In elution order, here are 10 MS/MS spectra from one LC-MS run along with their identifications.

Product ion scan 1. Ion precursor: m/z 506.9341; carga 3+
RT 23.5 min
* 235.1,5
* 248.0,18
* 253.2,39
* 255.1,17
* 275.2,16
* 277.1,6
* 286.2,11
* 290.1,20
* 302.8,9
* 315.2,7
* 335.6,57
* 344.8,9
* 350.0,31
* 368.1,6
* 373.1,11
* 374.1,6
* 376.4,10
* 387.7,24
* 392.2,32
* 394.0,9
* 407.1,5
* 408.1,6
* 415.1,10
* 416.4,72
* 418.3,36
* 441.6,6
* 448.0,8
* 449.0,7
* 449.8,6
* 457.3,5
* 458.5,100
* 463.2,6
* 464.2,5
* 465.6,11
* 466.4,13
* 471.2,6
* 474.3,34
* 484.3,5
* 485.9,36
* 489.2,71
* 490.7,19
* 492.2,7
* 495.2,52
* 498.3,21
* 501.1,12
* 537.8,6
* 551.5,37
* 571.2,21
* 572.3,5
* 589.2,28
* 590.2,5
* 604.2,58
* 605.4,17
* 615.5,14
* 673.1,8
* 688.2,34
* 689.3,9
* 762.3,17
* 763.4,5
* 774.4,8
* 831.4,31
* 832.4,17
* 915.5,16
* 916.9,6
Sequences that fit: {"(+229.16)-ANSSVGK(+42.01)WQDR": 0.99}
Precursor mass error: +1.0 ppm | Backbone bonds with an ion: 8 of 10 | Organism: Homo sapiens
Ion assignments: 290.1 y2; 302.8 y4 2+; 335.6 b5-H2O 2+; 344.8 b5 2+; 373.1 b6 2+; 387.7 y5 2+; 415.1 b2; 416.4 y6 2+; 458.5 b7 2+; 465.6 y7 2+; 474.3 a3; 501.1 parent-H2O 3+; 551.5 b8 2+; 571.2 b4-H2O; 589.2 b4; 590.2 b4 iso1; 604.2 y4; 605.4 y4 iso1; 615.5 b9 2+; 673.1 b10 2+; 688.2 b5; 689.3 b5 iso1; 774.4 y5; 831.4 y6; 832.4 y6 iso1; 915.5 b7

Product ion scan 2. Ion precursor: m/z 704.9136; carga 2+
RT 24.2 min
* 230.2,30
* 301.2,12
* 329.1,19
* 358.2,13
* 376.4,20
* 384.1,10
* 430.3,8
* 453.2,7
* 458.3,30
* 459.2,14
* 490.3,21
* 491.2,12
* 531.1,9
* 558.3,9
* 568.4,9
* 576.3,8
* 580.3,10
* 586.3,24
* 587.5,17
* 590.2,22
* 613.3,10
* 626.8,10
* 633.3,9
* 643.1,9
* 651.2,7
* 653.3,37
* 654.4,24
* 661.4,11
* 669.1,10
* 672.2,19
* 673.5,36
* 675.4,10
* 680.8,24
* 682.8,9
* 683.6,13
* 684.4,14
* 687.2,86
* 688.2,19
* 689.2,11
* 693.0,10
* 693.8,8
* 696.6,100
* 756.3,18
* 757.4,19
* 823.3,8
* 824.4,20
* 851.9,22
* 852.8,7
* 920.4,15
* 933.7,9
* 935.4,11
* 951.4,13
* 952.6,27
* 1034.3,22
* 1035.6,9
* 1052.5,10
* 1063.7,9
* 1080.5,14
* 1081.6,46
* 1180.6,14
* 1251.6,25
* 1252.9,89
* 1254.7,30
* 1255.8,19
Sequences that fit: {"(+229.16)-VEQK(+42.01)YNK(+229.16)": 0.99}
Precursor mass error: -0.1 ppm | Backbone bonds with an ion: 5 of 6
Ion assignments: 301.2 a1; 329.1 b1; 358.2 y1-H2O; 430.3 a2; 458.3 b2; 490.3 y2; 558.3 a3; 586.3 b3; 653.3 y3; 756.3 b4; 823.3 y4; 951.4 y5; 1080.5 y6

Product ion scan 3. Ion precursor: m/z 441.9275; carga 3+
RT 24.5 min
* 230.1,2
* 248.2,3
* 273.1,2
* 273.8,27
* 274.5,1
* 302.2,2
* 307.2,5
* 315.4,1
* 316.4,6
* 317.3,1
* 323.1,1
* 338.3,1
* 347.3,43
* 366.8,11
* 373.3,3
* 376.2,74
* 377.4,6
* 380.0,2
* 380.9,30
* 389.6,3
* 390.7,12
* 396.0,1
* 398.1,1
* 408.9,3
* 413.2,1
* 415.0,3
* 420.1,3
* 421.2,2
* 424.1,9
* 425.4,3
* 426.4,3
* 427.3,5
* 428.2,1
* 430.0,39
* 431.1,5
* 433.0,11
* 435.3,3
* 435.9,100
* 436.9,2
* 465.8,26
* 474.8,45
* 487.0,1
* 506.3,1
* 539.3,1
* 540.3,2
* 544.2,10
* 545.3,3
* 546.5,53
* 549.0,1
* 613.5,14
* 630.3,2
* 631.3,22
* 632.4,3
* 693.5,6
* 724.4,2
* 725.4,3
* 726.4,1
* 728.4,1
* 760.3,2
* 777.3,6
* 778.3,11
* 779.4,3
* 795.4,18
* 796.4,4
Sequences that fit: {"(+229.16)-GQESFK(+42.01)K(+229.16)": 0.95}
Precursor mass error: +0.5 ppm | Backbone bonds with an ion: 4 of 6 | Organism: Homo sapiens
Ion assignments: 273.8 y2 2+; 307.2 b4-H2O 2+; 347.3 y3 2+; 376.2 y1; 377.4 y1 iso1; 380.9 b5-H2O 2+; 390.7 y4 2+; 435.9 parent-H2O 3+; 465.8 b6-H2O 2+; 474.8 b6 2+; 544.2 b3; 545.3 b3 iso1; 546.5 y2; 631.3 b4; 632.4 b4 iso1; 693.5 y3; 778.3 b5; 779.4 b5 iso1

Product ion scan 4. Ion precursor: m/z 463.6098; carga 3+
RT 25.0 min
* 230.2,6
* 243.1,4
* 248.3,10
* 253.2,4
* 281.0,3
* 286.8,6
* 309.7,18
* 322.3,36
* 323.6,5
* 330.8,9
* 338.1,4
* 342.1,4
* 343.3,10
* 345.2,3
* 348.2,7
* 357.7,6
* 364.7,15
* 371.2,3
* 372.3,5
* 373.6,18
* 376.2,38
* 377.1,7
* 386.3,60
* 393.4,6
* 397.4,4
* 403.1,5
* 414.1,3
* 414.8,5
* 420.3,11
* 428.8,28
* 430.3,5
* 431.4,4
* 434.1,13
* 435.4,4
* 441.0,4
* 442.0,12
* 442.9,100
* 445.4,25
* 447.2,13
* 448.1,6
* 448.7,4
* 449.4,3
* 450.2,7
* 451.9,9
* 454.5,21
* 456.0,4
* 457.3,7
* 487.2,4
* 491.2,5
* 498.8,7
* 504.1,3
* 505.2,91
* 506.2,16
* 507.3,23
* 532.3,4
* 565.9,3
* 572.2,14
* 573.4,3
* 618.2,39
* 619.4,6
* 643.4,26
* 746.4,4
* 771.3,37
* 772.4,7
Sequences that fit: {"(+229.16)-GDK(+42.01)AQIEK(+229.16)": 0.98}
Precursor mass error: -0.1 ppm | Backbone bonds with an ion: 5 of 7 | Organism: Homo sapiens
Ion assignments: 309.7 y3 2+; 322.3 b4 2+; 364.7 y4-H2O 2+; 373.6 y4 2+; 376.2 y1; 386.3 b5 2+; 442.9 b6 2+; 487.2 y2-H2O; 505.2 y2; 506.2 y2 iso1; 507.3 b7 2+; 572.2 b3; 618.2 y3; 619.4 y3 iso1; 746.4 y4; 771.3 b5; 772.4 b5 iso1

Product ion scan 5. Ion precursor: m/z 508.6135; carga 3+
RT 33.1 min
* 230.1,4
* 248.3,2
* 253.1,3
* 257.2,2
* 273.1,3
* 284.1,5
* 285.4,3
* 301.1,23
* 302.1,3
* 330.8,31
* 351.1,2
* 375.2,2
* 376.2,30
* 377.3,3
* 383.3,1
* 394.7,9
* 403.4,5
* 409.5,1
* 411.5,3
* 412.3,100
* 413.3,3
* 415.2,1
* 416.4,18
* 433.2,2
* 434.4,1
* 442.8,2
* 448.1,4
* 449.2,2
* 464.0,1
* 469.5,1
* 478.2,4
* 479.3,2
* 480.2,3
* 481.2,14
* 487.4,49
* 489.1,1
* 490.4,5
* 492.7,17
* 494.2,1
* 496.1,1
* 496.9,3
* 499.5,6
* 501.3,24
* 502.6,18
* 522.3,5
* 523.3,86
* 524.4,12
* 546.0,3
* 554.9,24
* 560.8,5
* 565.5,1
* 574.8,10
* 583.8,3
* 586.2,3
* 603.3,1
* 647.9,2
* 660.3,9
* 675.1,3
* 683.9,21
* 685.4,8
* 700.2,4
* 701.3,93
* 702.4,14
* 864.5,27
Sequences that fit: {"(+229.16)-ADK(+42.01)DYHFK(+229.16)": 0.99}
Precursor mass error: +0.1 ppm | Backbone bonds with an ion: 7 of 7 | Organism: Homo sapiens
Ion assignments: 273.1 a1; 301.1 b1; 330.8 y3 2+; 376.2 y1; 377.3 y1 iso1; 412.3 y4 2+; 492.7 b6-NH3 2+ or b6-H2O 2+; 501.3 b6 2+; 502.6 parent-H2O 3+; 523.3 y2; 524.4 y2 iso1; 554.9 y6 2+; 574.8 b7 2+; 586.2 b3; 660.3 y3; 701.3 b4; 702.4 b4 iso1

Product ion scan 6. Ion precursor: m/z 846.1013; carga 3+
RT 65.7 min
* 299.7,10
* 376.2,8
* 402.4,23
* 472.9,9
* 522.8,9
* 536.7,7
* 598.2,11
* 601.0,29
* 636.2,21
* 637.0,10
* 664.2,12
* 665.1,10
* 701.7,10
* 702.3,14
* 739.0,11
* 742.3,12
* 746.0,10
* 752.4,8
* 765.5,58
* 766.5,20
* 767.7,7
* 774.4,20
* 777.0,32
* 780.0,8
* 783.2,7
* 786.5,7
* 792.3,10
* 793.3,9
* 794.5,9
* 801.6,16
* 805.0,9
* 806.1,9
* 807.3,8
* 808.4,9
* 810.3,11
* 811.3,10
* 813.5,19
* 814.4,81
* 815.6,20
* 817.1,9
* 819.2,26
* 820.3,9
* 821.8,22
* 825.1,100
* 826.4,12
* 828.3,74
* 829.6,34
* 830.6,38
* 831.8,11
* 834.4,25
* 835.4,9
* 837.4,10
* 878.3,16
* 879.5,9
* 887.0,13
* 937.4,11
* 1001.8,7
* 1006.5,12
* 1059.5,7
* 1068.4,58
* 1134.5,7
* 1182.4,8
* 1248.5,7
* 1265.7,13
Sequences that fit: {"(+229.16)-RPDFAQQQAMQQLTFDGK(+42.01)R": 0.99}
Precursor mass error: -1.4 ppm | Backbone bonds with an ion: 9 of 18 | Organism: Homo sapiens
Ion assignments: 299.7 b3 2+; 402.4 y3; 472.9 b6 2+; 598.2 y15 3+ or b3; 601.0 b8 2+; 664.2 y5; 702.3 b10 2+; 765.5 y6; 766.5 y6 iso1; 887.0 b13 2+; 937.4 b14 2+; 1001.8 b15-H2O 2+; 1006.5 y8; 1068.4 b16 2+; 1134.5 y9; 1265.7 y10

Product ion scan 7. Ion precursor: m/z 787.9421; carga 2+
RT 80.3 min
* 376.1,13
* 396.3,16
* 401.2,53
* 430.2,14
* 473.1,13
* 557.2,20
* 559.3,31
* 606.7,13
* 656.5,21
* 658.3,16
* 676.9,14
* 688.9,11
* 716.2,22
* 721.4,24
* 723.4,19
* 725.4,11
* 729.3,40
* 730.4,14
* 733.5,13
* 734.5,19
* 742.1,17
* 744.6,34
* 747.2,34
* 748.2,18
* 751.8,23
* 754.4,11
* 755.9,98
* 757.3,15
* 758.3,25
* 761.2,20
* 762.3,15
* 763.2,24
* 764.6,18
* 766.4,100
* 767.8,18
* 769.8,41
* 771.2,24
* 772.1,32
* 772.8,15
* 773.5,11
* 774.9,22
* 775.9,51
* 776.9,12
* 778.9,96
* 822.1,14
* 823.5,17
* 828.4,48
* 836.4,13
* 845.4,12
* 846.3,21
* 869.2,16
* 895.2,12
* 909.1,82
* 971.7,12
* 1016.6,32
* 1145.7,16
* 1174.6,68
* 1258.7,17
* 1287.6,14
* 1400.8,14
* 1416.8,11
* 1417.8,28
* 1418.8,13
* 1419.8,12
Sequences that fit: {"(+229.16)-SLEK(+42.01)VC(+57.02)ADLIR": 0.99}
Precursor mass error: -0.3 ppm | Backbone bonds with an ion: 8 of 10 | Organism: Homo sapiens
Ion assignments: 401.2 y3; 430.2 b2; 559.3 b3; 729.3 b4; 730.4 b4 iso1; 747.2 y6; 748.2 y6 iso1; 778.9 parent-H2O 2+; 828.4 b5; 846.3 y7; 1016.6 y8; 1145.7 y9; 1174.6 b8; 1258.7 y10; 1287.6 b9; 1400.8 b10

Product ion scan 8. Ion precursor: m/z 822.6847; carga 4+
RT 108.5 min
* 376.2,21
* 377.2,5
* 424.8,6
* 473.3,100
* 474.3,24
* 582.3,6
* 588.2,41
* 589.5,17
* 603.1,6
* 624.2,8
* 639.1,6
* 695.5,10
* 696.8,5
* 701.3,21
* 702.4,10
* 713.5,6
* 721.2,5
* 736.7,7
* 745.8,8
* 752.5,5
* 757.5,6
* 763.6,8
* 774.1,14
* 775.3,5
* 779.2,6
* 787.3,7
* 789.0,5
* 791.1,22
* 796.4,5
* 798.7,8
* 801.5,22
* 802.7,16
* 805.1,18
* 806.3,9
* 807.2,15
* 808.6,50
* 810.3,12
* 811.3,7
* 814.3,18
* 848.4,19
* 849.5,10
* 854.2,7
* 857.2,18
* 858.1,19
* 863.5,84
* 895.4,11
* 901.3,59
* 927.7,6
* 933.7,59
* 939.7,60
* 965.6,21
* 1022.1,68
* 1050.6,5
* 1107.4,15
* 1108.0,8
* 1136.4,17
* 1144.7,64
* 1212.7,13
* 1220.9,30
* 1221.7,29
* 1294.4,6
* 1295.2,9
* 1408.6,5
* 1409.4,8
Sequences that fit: {"(+229.16)-IEGYEDQVLITEHGDLGNGK(+42.01)FLDPK(+229.16)": 0.90}
Precursor mass error: -0.9 ppm | Backbone bonds with an ion: 11 of 24 | Organism: Homo sapiens
Ion assignments: 376.2 y1; 377.2 y1 iso1; 424.8 y5 2+; 473.3 y2; 474.3 y2 iso1; 582.3 b8 2+; 588.2 y3; 624.2 y9 2+; 695.5 b10 2+; 701.3 y4; 702.4 y4 iso1; 757.5 y12-H2O 2+; 801.5 b12-H2O 2+; 810.3 b12 2+; 814.3 b20 3+; 848.4 y5; 849.5 y5 iso1; 939.7 y23 3+; 1107.4 b18 2+; 1220.9 b20 2+

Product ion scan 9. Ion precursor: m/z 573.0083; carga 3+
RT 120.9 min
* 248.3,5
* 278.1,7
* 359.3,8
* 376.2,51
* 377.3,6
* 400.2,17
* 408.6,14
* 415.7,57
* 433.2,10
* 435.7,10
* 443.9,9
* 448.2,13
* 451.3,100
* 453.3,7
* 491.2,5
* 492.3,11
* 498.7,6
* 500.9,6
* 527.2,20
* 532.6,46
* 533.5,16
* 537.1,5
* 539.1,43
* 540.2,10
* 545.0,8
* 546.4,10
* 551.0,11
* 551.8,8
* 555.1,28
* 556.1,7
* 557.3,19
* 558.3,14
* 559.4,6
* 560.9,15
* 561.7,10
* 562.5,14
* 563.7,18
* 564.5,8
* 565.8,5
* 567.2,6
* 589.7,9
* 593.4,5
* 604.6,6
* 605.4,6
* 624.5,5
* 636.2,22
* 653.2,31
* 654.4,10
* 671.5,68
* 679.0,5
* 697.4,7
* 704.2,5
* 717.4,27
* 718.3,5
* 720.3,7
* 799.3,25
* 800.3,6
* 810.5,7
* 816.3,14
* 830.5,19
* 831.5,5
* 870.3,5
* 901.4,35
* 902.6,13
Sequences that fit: {"(+229.16)-NLFILAYNYK(+229.16)": 0.99}
Precursor mass error: +0.8 ppm | Backbone bonds with an ion: 7 of 9 | Organism: Homo sapiens
Ion assignments: 376.2 y1; 377.3 y1 iso1; 408.6 y4 2+; 415.7 b5 2+; 451.3 b6 2+; 500.9 y6 2+; 532.6 b7 2+; 539.1 y2; 540.2 y2 iso1; 557.3 y7 2+; 589.7 b8 2+; 636.2 y3-NH3; 653.2 y3; 654.4 y3 iso1; 671.5 b9 2+; 717.4 b4; 718.3 b4 iso1; 799.3 y4-NH3; 800.3 y4-NH3 iso1; 816.3 y4; 830.5 b5; 831.5 b5 iso1; 901.4 b6; 902.6 b6 iso1

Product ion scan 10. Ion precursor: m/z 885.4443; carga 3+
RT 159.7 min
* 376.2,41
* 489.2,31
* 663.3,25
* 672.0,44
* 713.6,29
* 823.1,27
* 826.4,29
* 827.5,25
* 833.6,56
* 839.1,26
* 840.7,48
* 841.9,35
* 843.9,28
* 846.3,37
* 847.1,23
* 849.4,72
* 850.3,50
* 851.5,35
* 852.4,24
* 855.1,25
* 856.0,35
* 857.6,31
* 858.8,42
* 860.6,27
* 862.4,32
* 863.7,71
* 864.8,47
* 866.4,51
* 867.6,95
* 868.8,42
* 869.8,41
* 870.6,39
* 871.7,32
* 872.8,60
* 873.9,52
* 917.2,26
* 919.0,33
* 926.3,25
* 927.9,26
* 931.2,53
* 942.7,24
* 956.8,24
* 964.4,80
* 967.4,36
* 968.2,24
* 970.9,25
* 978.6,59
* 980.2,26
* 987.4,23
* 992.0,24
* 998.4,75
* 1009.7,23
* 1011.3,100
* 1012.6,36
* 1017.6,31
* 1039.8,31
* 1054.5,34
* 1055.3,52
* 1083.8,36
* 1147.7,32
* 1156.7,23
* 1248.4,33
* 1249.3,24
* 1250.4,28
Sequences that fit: {"(+229.16)-NVTFHGVLLDAFFNESSADWR": 0.90}
Precursor mass error: -0.6 ppm | Backbone bonds with an ion: 5 of 20 | Organism: Homo sapiens
Ion assignments: 663.3 b10 2+ or a4; 846.3 b13 2+; 964.4 y8; 967.4 b15 2+; 1011.3 b16 2+; 1054.5 b17 2+; 1147.7 b19 2+

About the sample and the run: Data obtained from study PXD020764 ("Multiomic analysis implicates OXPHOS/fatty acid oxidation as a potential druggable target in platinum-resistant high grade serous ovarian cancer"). The sample derives from Homo sapiens. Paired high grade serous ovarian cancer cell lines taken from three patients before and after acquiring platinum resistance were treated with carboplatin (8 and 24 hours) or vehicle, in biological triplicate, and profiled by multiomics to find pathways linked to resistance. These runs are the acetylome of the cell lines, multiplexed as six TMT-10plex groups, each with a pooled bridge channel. Cell lysates digested, acetyl-lysine peptides enriched with an antibody, TMT-10plex labelled with a pooled bridge channel, analysed by LC-MS/MS on an Orbitrap Fusion. The sample: material: cells; health: high grade serous ovarian cancer; extract: acetyl-lysine peptide enrichment (acetylome); multiplexed conditions: cell line pairs (platinum-sensitive and resistant), carboplatin 8 h, 24 h or vehicle, plus bridge channel. The digest was prepared with trypsin. Which instrument and fragmentation? Orbitrap Fusion and CID. Low-resolution MS/MS; allow 0.5 m/z on fragment masses.